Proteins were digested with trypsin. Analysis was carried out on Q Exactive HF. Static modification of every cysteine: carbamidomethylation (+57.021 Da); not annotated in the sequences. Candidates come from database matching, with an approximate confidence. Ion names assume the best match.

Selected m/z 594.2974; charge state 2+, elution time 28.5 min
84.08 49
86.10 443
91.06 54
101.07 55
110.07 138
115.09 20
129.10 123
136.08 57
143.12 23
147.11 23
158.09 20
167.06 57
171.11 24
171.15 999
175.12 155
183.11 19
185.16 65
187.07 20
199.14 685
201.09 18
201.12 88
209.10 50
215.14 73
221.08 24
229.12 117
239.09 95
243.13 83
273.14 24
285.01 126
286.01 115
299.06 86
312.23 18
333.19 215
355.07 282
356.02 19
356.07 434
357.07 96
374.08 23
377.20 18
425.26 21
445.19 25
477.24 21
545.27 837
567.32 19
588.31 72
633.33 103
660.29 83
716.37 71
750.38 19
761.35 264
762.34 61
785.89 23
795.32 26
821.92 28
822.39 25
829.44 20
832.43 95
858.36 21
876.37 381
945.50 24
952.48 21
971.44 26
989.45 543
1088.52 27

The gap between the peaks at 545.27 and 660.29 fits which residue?
The gap equals 115.02 and corresponds to aspartate (D), which has a residue mass of 115.03.

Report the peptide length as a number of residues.
It contains 11 residues.

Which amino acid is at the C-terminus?
R, arginine.

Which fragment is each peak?
86.10 (immonium L/I), 158.09 (y1-NH3), 171.15 (a2), 175.12 (y1), 199.14 (b2), 201.12 (internal LD-CO), 229.12 (internal LD), 273.14 (y5++), 312.23 (b3), 333.19 (y3), 445.19 (internal LDTD), 545.27 (y5), 660.29 (y6), 761.35 (y7), 858.36 (y8-H2O), 876.37 (y8), 971.44 (y9-H2O), 989.45 (y9), 1088.52 (y10)

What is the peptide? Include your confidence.
VVLDTDPDSAR
Assignment confidence: 0.99

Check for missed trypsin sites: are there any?
No, none.

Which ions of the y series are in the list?
y1, y3, y5, y6, y7, y8, y9 and y10.